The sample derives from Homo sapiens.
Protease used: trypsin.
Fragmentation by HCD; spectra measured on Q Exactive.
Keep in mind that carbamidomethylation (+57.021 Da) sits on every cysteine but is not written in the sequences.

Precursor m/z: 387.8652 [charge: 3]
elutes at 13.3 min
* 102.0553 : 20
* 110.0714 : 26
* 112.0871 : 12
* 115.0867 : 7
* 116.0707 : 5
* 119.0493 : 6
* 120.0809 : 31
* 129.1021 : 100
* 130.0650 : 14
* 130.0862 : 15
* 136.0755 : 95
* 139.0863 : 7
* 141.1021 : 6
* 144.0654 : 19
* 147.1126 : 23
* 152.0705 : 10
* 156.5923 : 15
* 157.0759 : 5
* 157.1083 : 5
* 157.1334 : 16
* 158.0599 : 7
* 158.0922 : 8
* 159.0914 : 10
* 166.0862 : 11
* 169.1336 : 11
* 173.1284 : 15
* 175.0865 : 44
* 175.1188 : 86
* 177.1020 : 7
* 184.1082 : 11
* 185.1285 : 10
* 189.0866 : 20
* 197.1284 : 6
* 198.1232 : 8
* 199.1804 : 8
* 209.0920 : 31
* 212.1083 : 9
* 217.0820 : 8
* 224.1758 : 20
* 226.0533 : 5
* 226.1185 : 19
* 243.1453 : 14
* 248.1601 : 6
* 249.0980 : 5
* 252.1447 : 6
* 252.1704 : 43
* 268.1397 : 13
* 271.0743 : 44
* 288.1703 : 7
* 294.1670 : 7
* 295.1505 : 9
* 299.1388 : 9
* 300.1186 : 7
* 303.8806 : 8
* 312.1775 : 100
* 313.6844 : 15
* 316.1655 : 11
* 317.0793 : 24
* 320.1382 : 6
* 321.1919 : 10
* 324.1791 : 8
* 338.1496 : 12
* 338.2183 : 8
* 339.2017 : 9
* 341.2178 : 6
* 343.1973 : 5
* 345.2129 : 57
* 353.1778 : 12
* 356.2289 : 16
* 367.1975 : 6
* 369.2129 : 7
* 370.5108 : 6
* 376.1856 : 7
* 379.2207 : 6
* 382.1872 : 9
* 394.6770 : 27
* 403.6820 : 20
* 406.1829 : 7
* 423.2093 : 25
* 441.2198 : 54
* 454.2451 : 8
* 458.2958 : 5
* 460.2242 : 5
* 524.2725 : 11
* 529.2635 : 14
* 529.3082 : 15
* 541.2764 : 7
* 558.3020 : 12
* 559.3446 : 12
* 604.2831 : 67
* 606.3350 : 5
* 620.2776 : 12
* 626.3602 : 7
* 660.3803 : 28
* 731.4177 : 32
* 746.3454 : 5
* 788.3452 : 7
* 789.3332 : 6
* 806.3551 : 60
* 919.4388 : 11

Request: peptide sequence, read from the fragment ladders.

In neutral form, the 3+ precursor at m/z 387.8652 has a mass of 1160.574 Da.

y series (read from the C-terminus; start 19.018, water plus a proton):
y1 175.1188: +156.1010 = R
y2 312.1775: +137.0587 = H
y3 441.2198: +129.0423 = E
y4 604.2831: +163.0633 = Y
y? 806.3551: +202.0720 = perhaps A + M, or D + S (order unknown)
y? 919.4388: +113.0837 = L/I
Subtract the last y ion from the whole peptide (MH+): 242.14 = perhaps E + L/I, or K + N (order unknown)

b ladder, starting at 1.007 for a proton, read from the N-terminus:
b2 243.1453: +242.1380 = perhaps E + L/I, or K + N (order unknown)
b3 356.2289: +113.0836 = L/I
b? 558.3020: +202.0731 = perhaps A + M, or D + S (order unknown)

Together the steps give [242.1380 Da]L[202.0731 Da]YEHR, with each open stretch written as its mass. Each L may be isoleucine.

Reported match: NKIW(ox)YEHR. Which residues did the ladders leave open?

242.1380 = NK (calculated 242.138)
202.0731 = W(ox) (calculated 202.074)
Whole peptide: calculated 1160.573 Da, measured 1160.574.

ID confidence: 0.90
Labelled peaks:
imm E 102.0553
imm H 110.0714
imm R-NH3 112.0871
imm Y 136.0755
y2++ 156.5923
y1-H2O 157.1083
y1-NH3 158.0922
imm W 159.0914
y1 175.1188
y3-H2O++ 212.1083
b2-NH3 226.1185
b2 243.1453
internal IW(ox)-CO 288.1703
y2-H2O 294.1670
y2-NH3 295.1505
y2 312.1775
internal IW(ox) 316.1655
b3-H2O 338.2183
b3-NH3 339.2017
b3 356.2289
prec-NH3+++ 382.1872
y5-H2O++ 394.6770
y5++ 403.6820
y3-H2O 423.2093
y3 441.2198
y6++ 460.2242
y7++ 524.2725
b4-NH3 541.2764
b4 558.3020
y4 604.2831
y5-H2O 788.3452
y5-NH3 789.3332
y5 806.3551
y6 919.4388